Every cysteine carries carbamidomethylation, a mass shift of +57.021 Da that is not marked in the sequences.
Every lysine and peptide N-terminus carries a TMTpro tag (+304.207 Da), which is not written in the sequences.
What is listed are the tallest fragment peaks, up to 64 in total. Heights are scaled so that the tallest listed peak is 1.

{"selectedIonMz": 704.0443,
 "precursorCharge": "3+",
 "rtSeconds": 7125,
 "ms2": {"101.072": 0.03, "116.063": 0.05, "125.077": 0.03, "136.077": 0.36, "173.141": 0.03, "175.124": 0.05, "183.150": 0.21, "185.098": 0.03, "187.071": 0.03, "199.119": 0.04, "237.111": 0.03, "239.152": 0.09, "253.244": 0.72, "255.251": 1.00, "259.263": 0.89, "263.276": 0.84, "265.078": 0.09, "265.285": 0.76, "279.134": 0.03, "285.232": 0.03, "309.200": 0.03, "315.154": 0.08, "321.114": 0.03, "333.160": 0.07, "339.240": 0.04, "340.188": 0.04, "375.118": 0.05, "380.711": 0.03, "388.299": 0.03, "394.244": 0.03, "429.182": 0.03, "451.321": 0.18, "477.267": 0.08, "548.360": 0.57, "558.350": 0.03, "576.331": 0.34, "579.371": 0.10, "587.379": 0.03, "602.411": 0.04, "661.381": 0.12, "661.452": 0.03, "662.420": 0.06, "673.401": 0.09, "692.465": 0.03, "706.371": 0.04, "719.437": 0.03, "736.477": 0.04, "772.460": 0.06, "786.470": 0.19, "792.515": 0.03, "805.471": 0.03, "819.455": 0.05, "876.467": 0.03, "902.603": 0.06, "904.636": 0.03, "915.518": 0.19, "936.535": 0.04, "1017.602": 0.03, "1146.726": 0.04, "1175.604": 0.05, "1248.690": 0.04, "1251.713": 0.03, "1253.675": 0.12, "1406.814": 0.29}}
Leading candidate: DGVPLEMECINPK
Confidence: probable
Formula: C79[13C]14H154N18[15N]4O28S2 | Theoretical neutral mass: 2109.1095 Da | Intensity explained: 12% | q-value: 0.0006 | From protein: Copine-2 (Cpne2, G3HIK6) | Position in protein: 257-269 | Precursor neutral mass: 2109.111 Da | Order not fixed by the main ion series: D1-G2, P4-L5, M7-E8, C9-I10, N11-P12
Ion assignments: 451.32 -> y1, 662.42 -> y3, 477.27 -> b2, 576.33 -> b3, 786.47 -> b5, 915.52 -> b6, 1175.60 -> b8

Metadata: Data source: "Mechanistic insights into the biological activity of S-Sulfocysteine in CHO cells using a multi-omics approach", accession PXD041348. Taxon: Cricetulus griseus. Sample conditions: run type: fraction series; strain: CHO-K1 GS; material: cells; extract: tryptic peptides, high pH reversed-phase fraction; fraction: fraction 2. Digestion was done with trypsin. The mass spectrometer used for acquisition was timsTOF Pro.